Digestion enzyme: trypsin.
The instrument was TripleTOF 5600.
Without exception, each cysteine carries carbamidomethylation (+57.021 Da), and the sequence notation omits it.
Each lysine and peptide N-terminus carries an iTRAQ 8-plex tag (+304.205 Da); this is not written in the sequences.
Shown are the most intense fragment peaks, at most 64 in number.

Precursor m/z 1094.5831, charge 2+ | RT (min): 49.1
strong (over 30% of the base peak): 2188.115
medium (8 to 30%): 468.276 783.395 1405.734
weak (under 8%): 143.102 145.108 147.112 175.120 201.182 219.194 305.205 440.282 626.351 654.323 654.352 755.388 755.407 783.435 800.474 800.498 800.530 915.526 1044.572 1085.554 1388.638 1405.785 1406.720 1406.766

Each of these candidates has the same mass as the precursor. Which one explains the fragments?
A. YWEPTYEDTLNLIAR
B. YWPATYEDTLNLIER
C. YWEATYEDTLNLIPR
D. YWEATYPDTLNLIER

The answer is A. Counting the matched b and y ions gives 9 for A, 3 for B, 5 for C and 5 for D.

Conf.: 99%
Ions assigned:
- p, 2188.115
- y12, 1405.734
- b1, 468.276
- b3, 783.395
- y7, 800.498
- b2, 654.352
- a1, 440.282
- y1, 175.120
- a2, 626.351
- b8, 1388.638
- y8, 915.526
- y9, 1044.572
- p-H2O^2+, 1085.554
- a3, 755.407